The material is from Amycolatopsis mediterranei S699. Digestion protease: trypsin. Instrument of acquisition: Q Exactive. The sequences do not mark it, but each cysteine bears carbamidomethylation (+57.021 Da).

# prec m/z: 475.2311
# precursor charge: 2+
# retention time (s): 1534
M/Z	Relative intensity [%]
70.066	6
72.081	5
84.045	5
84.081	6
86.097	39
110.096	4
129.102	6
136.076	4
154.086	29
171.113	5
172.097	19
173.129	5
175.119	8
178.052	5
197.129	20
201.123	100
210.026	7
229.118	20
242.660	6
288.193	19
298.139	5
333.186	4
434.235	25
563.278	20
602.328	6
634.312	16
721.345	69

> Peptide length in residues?
It has 9 residues.

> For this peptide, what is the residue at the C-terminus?
That is arginine (R).

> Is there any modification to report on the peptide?
No, none to report.

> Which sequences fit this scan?
* DLSAETGTR (confidence 0.99)

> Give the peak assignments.
- 201.123: a2
- 721.345: y7
- 86.097: immonium L/I
- 434.235: y4
- 563.278: y5
- 229.118: b2
- 634.312: y6
- 175.119: y1
- 298.139: b3-H2O
- 84.045: immonium E-H2O
- 333.186: y3

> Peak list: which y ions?
y1, y3, y4, y5, y6 and y7.

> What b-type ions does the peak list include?
b2.

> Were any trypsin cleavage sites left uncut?
None present.